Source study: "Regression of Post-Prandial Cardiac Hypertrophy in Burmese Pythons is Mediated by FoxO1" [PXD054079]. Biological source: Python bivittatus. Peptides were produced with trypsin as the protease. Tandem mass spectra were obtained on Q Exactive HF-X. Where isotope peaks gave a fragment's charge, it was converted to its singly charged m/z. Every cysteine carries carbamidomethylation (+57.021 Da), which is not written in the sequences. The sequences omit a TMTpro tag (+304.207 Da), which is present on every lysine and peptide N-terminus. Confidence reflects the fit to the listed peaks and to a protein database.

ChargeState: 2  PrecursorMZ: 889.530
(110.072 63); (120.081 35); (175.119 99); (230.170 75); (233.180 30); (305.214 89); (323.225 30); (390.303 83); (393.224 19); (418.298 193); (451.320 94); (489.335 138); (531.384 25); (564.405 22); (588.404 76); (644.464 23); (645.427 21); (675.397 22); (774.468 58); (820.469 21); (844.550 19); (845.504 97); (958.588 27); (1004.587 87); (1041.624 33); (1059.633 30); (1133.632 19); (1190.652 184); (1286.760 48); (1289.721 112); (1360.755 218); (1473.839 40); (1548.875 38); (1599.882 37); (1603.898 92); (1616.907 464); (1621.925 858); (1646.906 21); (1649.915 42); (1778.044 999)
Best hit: LAVGEALTNLVFAR
Estimated probability: 0.99
Monoisotopic mass: 1777.0423 Da
Cleavages seen: 11 of 13
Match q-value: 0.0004
Organism: Python bivittatus
Stretches of unproven order: N9-L10, F12-A13
Marked peaks: 120.081 = immonium F | 175.119 = y1 | 305.214 = cleaved tag | 390.303 = a1 | 393.224 = y3 | 418.298 = b1 | 489.335 = b2 | 588.404 = b3 | 645.427 = b4 | 774.468 = b5 | 820.469 = y7 | 845.504 = b6 | 958.588 = b7 | 1004.587 = y9 | 1041.624 = b8-H2O | 1059.633 = b8 | 1133.632 = y10 | 1190.652 = y11 | 1286.760 = b10 | 1289.721 = y12 | 1360.755 = y13 | 1778.044 = parent